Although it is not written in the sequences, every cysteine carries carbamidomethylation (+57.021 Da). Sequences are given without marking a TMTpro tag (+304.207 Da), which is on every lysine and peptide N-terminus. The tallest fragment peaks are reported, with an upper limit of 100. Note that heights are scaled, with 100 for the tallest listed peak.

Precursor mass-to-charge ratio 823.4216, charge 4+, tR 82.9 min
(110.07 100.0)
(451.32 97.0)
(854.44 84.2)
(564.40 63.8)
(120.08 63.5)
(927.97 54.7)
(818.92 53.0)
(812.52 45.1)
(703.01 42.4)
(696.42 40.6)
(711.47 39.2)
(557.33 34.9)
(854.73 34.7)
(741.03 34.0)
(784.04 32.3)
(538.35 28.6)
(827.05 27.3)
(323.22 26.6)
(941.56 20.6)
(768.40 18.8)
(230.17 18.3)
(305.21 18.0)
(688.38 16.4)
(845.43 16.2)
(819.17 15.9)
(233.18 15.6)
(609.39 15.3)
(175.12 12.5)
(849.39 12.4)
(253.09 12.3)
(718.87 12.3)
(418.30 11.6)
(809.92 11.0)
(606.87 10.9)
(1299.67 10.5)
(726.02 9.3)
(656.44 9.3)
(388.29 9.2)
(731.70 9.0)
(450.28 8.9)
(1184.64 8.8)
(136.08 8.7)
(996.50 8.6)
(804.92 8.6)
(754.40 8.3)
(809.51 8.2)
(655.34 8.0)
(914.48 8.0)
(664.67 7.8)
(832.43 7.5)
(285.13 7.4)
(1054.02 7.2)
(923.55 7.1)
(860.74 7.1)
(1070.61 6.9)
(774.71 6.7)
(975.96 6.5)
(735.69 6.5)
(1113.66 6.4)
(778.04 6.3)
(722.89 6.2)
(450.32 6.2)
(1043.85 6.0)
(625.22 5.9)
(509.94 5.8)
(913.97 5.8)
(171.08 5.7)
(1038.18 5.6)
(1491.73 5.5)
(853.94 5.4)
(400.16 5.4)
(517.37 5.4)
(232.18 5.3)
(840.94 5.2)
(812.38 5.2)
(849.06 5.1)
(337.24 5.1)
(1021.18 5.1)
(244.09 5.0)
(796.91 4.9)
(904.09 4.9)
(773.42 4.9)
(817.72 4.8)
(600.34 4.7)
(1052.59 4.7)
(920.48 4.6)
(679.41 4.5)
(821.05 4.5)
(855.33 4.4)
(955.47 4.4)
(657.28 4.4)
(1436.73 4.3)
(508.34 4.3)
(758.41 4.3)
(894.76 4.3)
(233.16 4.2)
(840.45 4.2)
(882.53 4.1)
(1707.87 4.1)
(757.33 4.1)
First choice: LVRPEVDVM[Dioxidation]CTAFHDNEETFLK
Estimated probability: 90%
Modified residues: dioxidation on M9; Elemental formula: C132[13C]14H230N32[15N]4O45S2; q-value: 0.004; Order not shown by the fragments: P4-E5, V6-D7
Annotated peaks:
  451.32 y1 +K
  564.40 y2 +L
  711.47 y3 +F
  812.52 y4 +T
  941.56 y5 +E
  1070.61 y6 +E
  1184.64 y7 +N
  1299.67 y8 +D
  1436.73 y9 +H
  718.87 y9²⁺
  418.30 b1 +L
  517.37 b2 +V
  337.24 b3²⁺ +R
  450.28 b5²⁺ +PE
  1113.66 b7 +VD
  557.33 b7²⁺
  606.87 b8²⁺ +V
  688.38 b9²⁺ +M[Dioxidation]
  768.40 b10²⁺ +C
  818.92 b11²⁺ +T
  1707.87 b12 +A
  854.44 b12²⁺
  927.97 b13²⁺ +F
  996.50 b14²⁺ +H
  664.67 b14³⁺
  1054.02 b15²⁺ +D
  703.01 b15³⁺
  741.03 b16³⁺ +N
  784.04 b17³⁺ +E
  827.05 b18³⁺ +E
  860.74 b19³⁺ +T
  923.55 y5-H2O
  1052.59 y6-H2O
  656.44 b3-NH3
  882.53 b5-NH3
  809.92 b11-H2O²⁺
  845.43 b12-H2O²⁺
  819.17 parent-NH3⁴⁺
  244.09 internal NE
  253.09 internal HD
  285.13 internal FH
  400.16 internal FHD
  110.07 imm. H
  120.08 imm. F
  305.21 whole tag

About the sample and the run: Material from Homo sapiens was analysed. Digest: trypsin. Data were collected with HCD fragmentation on Orbitrap Exploris 480.